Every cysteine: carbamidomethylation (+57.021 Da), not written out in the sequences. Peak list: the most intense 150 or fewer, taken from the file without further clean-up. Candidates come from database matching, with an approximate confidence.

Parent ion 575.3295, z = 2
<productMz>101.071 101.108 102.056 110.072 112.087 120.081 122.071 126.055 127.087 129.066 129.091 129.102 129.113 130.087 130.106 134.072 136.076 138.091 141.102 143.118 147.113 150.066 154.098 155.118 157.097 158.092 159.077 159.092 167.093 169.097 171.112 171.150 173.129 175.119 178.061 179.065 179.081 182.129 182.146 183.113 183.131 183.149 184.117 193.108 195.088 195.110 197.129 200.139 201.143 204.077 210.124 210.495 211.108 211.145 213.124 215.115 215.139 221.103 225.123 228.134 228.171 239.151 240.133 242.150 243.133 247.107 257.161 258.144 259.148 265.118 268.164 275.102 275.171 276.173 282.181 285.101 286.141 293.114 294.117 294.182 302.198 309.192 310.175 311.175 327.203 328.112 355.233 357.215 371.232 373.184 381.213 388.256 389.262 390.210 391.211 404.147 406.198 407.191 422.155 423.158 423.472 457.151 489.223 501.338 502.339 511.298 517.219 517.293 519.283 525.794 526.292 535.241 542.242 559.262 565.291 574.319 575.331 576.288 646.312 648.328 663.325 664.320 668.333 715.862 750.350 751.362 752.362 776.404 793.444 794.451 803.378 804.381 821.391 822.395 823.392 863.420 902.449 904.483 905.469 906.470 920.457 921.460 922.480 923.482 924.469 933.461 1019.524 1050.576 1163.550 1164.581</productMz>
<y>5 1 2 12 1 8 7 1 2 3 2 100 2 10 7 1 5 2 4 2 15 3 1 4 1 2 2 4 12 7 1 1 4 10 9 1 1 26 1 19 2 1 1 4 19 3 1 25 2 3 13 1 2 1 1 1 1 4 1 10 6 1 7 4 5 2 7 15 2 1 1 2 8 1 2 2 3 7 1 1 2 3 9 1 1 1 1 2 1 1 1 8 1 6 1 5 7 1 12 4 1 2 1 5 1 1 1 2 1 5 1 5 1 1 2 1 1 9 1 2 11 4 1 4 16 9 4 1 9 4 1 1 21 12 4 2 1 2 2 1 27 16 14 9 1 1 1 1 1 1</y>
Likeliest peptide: VKEYELLQK - 99%
Modifications: none
Theoretical neutral mass: 1148.6441 Da
Precursor error: +0.3 ppm
Matched intensity: 33%
Bond coverage: 7 of 8
Source protein: 50S ribosomal protein L5, chloroplastic (PTTT1_LOCUS32533, A0A8J9SAR4)
Assignments: 147.113 (y1), 275.171 (y2), 388.256 (y3), 501.338 (y4), 793.444 (y6), 922.480 (y7), 1050.576 (y8), 525.794 (y8^2), 228.171 (b2), 357.215 (b3), 129.102 (y1-18), 130.087 (y1-17), 257.161 (y2-18), 258.144 (y2-17), 371.232 (y3-17), 904.483 (y7-18), 905.469 (y7-17), 211.145 (b2-17), 575.331 (prec^2), 101.071 (immonium Q), 101.108 (immonium K), 102.056 (immonium E), 136.076 (immonium Y), 130.106 (y1-18 isotope), 259.148 (y2-17 isotope), 276.173 (y2 isotope), 389.262 (y3 isotope), 502.339 (y4 isotope), 526.292 (y8^2 isotope), 794.451 (y6 isotope), 906.470 (y7-17 isotope), 923.482 (y7 isotope)

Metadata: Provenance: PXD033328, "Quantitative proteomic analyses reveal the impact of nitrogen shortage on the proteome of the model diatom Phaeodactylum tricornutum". Organism of origin: Phaeodactylum tricornutum. The sample: strain: Pt1 CCMP2561; material: cells; time: 7 days. Proteolysis was carried out with trypsin. The spectra come from Q Exactive HF, and fragmentation was by HCD.